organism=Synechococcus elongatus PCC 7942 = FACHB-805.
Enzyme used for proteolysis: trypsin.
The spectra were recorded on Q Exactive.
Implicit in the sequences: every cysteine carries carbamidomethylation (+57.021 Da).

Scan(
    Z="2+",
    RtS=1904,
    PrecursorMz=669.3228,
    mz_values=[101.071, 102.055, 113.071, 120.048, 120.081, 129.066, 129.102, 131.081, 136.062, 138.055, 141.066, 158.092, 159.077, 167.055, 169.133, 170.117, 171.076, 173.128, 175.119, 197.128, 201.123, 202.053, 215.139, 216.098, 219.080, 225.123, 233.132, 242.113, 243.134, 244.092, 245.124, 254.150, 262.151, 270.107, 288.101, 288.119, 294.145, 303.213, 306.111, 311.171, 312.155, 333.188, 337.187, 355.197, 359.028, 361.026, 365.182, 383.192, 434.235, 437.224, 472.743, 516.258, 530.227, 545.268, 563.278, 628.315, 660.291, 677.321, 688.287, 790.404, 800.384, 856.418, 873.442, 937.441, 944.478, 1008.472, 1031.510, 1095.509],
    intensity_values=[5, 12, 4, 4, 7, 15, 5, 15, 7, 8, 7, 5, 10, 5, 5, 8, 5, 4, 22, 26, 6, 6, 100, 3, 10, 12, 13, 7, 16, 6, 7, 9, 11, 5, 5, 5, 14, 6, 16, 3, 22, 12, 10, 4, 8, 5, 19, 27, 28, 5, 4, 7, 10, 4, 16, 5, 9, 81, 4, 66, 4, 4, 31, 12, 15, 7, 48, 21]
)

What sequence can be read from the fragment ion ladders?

Precursor m/z 669.3228 at 2+ works out to 1336.631 Da neutral mass.

For the y series, read from the C-terminus and start from water plus a proton (19.018):
y1 175.119: +156.101 = R
y2 262.151: +87.032 = S
y3 333.188: +71.037 = A
y4 434.235: +101.047 = T
y5 563.278: +129.043 = E
y6 677.321: +114.043 = N
y7 790.404: +113.083 = L/I
y8 937.441: +147.037 = M(+15.99)
y9 1008.472: +71.031 = A
y10 1095.509: +87.037 = S
Going from the last y ion to the whole peptide (MH+): 242.13 = a gap consistent with E + L/I, or K + N

These steps get as far as [gap 242.13]SAM[+15.9949]LNETASR, leaving the gaps open. Each L may be isoleucine.

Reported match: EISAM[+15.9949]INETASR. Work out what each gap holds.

242.13: EI, 242.127 by calculation
Total: 1336.629 Da calculated, 1336.631 Da from the precursor.

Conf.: 0.99
Peaks accounted for:
a2 215.139
y6 677.321
y7 790.404
y10-CH4SO 1031.510
y8-CH4SO 873.442
y4 434.235
b4-H2O 383.192
b3-H2O 312.155
y1 175.119
y10 1095.509
SAM[+15.9949] internal 306.111
b2 243.134
y5 563.278
y9-CH4SO 944.478
SA-CO internal 131.081
b2-H2O 225.123
y3 333.188
y8 937.441
a1 102.055
y2 262.151
SA internal 159.077
AM[+15.9949] internal 219.080
b5-H2O 530.227
y6-NH3 660.291
y2-NH3 245.124
y9 1008.472
SA-H2O internal 141.066
NE internal 244.092
IS internal 201.123
y1-NH3 158.092
SAM[+15.9949]-H2O internal 288.101
y5-H2O 545.268
IS-CO internal 173.128
NE-CO internal 216.098